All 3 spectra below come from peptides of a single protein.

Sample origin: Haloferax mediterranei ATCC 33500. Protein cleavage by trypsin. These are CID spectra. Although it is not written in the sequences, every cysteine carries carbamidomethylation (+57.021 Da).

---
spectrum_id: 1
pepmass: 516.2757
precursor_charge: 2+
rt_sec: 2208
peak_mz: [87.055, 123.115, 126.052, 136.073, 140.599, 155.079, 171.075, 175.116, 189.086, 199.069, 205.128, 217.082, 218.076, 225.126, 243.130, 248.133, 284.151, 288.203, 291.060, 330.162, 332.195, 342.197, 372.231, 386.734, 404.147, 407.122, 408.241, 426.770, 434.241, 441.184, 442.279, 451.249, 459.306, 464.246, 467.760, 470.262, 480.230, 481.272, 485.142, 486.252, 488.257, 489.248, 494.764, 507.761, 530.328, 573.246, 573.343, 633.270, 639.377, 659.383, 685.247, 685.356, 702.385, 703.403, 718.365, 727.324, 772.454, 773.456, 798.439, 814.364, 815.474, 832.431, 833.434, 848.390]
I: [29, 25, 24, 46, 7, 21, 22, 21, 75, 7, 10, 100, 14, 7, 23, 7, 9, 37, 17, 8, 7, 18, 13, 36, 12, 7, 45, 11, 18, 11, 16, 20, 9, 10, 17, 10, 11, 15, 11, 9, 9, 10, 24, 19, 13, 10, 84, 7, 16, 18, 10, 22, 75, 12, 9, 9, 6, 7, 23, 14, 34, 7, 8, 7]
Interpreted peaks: N immonium 87.055, y1+ 175.116, a2+ 189.086, b2-H2O+ 199.069, b2+ 217.082, y2+ 288.203, b3+ 330.162, y6++ 408.241, y3-NH3+ 442.279, y3+ 459.306, y7-NH3++ 464.246, prec-NH3++ 507.761, b5+ 573.246, y4+ 573.343, y5-NH3+ 685.356, y5+ 702.385, b6-NH3+ 727.324, y6-NH3+ 798.439, y6+ 815.474
Top candidate: SELENK[+43.0058]LR
Assignment confidence: 90%
Not ruled out: none

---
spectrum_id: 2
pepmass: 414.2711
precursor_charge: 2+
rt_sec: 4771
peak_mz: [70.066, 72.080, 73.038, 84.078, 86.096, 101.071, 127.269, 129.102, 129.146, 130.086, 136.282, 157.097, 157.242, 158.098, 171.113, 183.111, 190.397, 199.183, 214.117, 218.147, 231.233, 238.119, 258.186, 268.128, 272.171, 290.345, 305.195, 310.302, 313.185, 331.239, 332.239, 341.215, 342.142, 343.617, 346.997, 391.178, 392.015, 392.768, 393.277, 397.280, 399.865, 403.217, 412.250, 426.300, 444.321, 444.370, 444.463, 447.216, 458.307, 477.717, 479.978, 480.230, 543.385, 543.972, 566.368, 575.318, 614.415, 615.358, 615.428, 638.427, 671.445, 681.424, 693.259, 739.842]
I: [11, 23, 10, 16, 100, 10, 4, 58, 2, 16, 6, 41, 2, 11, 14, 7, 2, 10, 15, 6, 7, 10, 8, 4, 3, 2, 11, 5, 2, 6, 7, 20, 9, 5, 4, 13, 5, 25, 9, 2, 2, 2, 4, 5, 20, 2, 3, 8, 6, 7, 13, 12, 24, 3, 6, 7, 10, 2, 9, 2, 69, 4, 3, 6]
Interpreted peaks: V immonium 72.080, L/I immonium 86.096, a1+ 129.102, y1-NH3+ 130.086, b1+ 157.097, b1+ isotope 158.098, internal AV 171.113, b2+ 214.117, y2+ 218.147, y3+ 331.239, internal GAVL 341.215, internal AVLI 397.280, y4+ 444.321, y5+ 543.385, y6+ 614.415, y7+ 671.445, b7+ 681.424
Top candidate: [+43.0058]-LGAVLIAK
Assignment confidence: 85%
Not ruled out: none

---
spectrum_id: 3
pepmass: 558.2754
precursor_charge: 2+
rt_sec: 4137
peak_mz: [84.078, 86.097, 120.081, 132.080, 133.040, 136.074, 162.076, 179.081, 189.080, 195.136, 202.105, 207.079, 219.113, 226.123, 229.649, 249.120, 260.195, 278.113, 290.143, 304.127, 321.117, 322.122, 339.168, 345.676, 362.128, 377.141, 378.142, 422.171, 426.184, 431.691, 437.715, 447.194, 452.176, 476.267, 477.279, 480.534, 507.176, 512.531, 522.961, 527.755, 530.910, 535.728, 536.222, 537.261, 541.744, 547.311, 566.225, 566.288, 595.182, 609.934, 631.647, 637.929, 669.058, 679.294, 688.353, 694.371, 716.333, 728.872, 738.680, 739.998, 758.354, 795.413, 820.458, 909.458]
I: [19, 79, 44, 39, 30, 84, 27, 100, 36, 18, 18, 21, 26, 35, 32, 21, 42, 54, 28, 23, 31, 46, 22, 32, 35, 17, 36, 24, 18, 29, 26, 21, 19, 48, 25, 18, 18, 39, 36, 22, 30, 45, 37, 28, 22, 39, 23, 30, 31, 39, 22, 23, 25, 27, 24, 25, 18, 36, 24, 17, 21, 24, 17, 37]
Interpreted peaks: L/I immonium 86.097, F immonium 120.081, Y immonium 136.074, a1+ 179.081, b1+ 207.079, y2+ 260.195, b2+ 321.117, b3+ 422.171, y4+ 476.267, y5+ 547.311, y6+ 694.371, y7+ 795.413, y8+ 909.458
Top candidate: [+43.0058]-YNTFASELK
Assignment confidence: 85%
Not ruled out: none

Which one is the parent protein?
A-type ATP synthase subunit I (atpI, I3R1C6).

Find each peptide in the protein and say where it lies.
SELENKLR (110-117), YNTFASELK (289-297), LGAVLIAK (603-610).

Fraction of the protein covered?
The protein has 729 residues and they cover 25 of them (3%).